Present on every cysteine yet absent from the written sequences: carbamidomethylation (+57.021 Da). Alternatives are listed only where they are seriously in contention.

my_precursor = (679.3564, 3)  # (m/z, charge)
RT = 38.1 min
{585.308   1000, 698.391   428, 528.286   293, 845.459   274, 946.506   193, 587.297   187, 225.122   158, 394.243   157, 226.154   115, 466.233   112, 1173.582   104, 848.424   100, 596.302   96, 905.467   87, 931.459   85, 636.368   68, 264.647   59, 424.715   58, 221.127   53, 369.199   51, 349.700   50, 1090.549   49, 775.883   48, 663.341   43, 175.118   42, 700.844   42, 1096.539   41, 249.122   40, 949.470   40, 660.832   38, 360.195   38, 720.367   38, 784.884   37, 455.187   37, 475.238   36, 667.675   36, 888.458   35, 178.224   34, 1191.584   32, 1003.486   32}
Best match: (ac)-TVPKPAPGDGQTFLGPQQR (confidence 0.99)
Mods: acetylation on the N-terminus | Calculated monoisotopic mass: 2035.0487 Da | Precursor mass error: -0.6 ppm | Protein: Glycerol-3-phosphate dehydrogenase (MSMEG_1736, A0QT70) | Position in protein: 2-20
Matched peaks:
y(1)	175.118
internal-TF-CO	221.127
b(2)-H2O	225.122
internal-PK	226.154
internal-TF	249.122
y(4)²⁺	264.647
y(6)²⁺	349.700
internal-PKPA	394.243
internal-PGDGQ	455.187
y(4)	528.286
y(5)	585.308
b(12)-H2O²⁺	587.297
b(12)²⁺	596.302
b(6)	636.368
b(13)-H2O²⁺	660.832
y(6)	698.391
y(13)²⁺	700.844
y(15)-H2O²⁺	775.883
y(15)²⁺	784.884
y(7)	845.459
b(9)	905.467
y(8)	946.506
b(11)	1090.549
b(12)-H2O	1173.582
b(12)	1191.584

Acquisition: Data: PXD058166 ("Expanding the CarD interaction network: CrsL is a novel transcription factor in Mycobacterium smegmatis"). The sample under study is from Mycolicibacterium smegmatis. The sample: material: cells; genotype: CarD-FLAG; treatment: anhydrotetracycline induction; dose: 1 ng/mL anhydrotetracycline; time: stationary phase (24 h); medium: Middlebrook 7H9 with 0.2% glycerol and 0.05% Tween 80; extract: anti-FLAG immunoprecipitation eluate. Digested with trypsin. Instrument = Orbitrap Fusion Lumos; fragmentation = HCD.